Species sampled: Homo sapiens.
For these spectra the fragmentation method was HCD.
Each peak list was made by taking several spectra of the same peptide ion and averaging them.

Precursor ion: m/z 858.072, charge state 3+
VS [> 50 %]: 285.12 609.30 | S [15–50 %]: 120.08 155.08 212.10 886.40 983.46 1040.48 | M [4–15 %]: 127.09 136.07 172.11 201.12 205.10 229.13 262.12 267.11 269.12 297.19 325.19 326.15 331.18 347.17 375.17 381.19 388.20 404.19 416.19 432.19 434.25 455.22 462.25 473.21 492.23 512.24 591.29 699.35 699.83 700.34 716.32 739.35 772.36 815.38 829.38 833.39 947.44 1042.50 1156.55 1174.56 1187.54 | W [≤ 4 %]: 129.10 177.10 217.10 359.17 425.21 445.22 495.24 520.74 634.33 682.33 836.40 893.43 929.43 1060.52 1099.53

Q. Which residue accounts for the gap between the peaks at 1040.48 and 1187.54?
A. Difference 147.06, in line with phenylalanine (F) (residue mass 147.07).

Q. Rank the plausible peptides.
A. FGGFGGPGGVGGLGGPGGFGPGGYPGGIHE
Conf.: firm

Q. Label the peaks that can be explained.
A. F immonium 120.08 | int(GP-CO) 127.09 | Y immonium 136.07 | int(GP) 155.08 | a_2 177.10 | b_2 205.10 | int(GGP) 212.10 | b_3 262.12 | y_2-H2O 267.11 | int(GGPG) 269.12 | y_2 285.12 | int(LGGP) 325.19 | int(FGGP) 359.17 | int(PGGY) 375.17 | int(PGGFG) 416.19 | int(PGGVGG) 425.21 | int(PGGIH) 462.25 | y_10++ 492.23 | y_11++ 520.74 | y_6-H2O 591.29 | y_6 609.30 | y_15++ 699.83 | y_15++ M+1 700.34 | b_9-H2O 716.32 | y_7 772.36 | b_10-H2O 815.38 | y_8 829.38 | b_10 833.39 | y_9 886.40 | b_12-H2O 929.43 | b_12 947.44 | y_10 983.46 | y_11 1040.48 | b_13-H2O 1042.50 | b_13 1060.52 | b_14-H2O 1099.53 | b_15-H2O 1156.55 | b_15 1174.56 | y_12 1187.54

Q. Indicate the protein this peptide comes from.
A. Keratin, type II cytoskeletal 2 epidermal (KRT2, P35908), residues 123 to 152.

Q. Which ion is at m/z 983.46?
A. The peak at m/z 983.46 belongs to y_10, i.e. the last 10 residues (PGGYPGGIHE), charge 1+.